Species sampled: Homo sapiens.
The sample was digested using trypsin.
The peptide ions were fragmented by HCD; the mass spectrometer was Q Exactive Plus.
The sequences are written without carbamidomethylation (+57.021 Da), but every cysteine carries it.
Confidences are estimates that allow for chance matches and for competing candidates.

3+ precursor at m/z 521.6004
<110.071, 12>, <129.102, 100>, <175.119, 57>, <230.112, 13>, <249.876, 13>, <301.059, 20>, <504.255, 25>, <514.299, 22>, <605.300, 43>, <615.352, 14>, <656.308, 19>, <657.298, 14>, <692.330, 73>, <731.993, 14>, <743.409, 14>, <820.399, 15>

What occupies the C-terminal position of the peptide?
R, arginine.

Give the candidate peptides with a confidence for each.
KGSQITQQSTNQSR - 0.99

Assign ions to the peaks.
692.330: y6 | 175.119: y1 | 605.300: y5 | 504.255: y4 | 514.299: b5 | 820.399: y7 | 743.409: b7 | 615.352: b6 | 230.112: TQ internal

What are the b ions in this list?
b5, b6 and b7.

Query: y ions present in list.
y1, y4, y5, y6 and y7.

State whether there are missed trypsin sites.
No cut occurred after K1, so the count is 1.

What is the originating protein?
Cyclin-dependent kinase 9 (CDK9, P50750), residues 345 to 358.